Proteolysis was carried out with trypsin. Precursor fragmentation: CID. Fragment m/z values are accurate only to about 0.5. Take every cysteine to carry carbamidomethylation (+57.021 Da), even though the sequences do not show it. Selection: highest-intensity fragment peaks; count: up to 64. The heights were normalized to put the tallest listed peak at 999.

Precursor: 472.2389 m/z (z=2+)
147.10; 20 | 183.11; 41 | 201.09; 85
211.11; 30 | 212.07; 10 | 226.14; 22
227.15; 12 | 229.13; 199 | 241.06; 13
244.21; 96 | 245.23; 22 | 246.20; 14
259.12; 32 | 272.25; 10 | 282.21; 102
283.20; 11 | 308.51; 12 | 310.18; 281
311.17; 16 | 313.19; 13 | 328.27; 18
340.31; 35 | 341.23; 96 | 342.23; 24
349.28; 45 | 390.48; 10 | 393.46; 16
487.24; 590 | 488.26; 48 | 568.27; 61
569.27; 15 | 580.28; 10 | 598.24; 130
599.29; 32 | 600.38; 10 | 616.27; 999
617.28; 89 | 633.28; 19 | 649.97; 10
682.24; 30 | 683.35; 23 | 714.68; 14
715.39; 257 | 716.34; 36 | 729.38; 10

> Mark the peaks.
147.10 is y1, 244.21 is y2, 487.24 is y4, 616.27 is y5, 715.39 is y6, 229.13 is b2, 226.14 is y2-H2O, 340.31 is y3-H2O, 341.23 is y3-NH3, 598.24 is y5-H2O, 349.28 is y6-H2O++, 211.11 is b2-H2O, 310.18 is b3-H2O, 568.27 is b5-H2O, 682.24 is b6-H2O, 201.09 is a2, 488.26 is y4 13C, 569.27 is b5-H2O 13C, 617.28 is y5 13C, 716.34 is y6 13C

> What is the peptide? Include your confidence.
* EVVEENPK 99%